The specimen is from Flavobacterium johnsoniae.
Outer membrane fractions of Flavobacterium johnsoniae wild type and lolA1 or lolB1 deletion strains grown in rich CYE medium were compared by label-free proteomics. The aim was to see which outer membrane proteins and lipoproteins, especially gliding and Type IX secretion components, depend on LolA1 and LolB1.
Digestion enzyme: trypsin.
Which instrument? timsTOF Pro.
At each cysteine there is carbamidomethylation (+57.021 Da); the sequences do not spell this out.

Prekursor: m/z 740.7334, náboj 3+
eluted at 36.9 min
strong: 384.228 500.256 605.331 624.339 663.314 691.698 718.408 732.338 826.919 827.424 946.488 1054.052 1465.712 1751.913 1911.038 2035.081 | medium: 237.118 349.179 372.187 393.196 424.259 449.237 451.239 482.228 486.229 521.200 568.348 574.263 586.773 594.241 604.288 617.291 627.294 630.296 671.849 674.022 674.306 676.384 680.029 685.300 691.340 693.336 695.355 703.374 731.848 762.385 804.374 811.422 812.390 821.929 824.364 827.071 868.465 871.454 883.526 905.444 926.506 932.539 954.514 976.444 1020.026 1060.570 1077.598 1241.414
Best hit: LAQGVVDGEKYQTLLGVTGSGK (confidence 90%)
Modified residues: none
Molecular formula: C97H162N26O33
Monoisotopic mass: 2219.1798 Da
Precursor error: -0.6 ppm
Explained intensity: 29%
Bond coverage: 10 of 21
Source protein: UvrABC system protein B (uvrB, A0A1J7BRE5)
Species: Flavobacterium johnsoniae
Assignments:
y5	449.237
y7	605.331
y8	718.408
y10	932.539
y13++	676.384
y16++	826.919
y17	1751.913
y19++	954.514
y21++	1054.052
b6	568.348
b13++	695.355
y16++ M+1	827.424